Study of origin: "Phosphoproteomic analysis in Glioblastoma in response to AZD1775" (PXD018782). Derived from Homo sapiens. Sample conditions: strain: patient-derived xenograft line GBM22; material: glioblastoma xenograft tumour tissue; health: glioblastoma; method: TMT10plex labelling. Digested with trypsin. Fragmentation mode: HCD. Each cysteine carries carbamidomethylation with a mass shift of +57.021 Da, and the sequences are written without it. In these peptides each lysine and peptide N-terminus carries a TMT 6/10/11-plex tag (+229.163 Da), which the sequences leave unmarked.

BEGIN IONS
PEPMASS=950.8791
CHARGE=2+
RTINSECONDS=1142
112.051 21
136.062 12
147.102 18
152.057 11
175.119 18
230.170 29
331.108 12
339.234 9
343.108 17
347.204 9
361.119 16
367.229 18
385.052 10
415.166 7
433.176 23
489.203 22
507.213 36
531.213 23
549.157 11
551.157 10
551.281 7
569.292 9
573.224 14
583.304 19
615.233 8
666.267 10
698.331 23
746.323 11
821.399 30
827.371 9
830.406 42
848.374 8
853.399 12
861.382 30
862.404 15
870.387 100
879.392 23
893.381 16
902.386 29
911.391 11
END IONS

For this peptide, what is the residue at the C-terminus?
Arginine (R).

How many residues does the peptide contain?
13 residues in total.

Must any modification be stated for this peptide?
Yes. Reportable: oxidation on M6, phosphorylation on T7 and phosphorylation on Y9.

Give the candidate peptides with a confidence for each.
{"HTDDEM(+15.99)T(+79.97)GY(+79.97)VATR": "secure, 98%"}

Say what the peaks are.
y1: 175.119
y3: 347.204
y6: 746.323
b1: 367.229
b3: 583.304
b4: 698.331
b5: 827.371
a1: 339.234
intact tag: 230.170

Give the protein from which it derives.
Mitogen-activated protein kinase 14 (MAPK14, Q16539), residues 174 to 186.

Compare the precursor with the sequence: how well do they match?
Using the theoretical m/z of 950.8730, one obtains an error of +6.4 ppm.

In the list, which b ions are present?
b1, b3, b4 and b5.

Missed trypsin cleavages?
None present.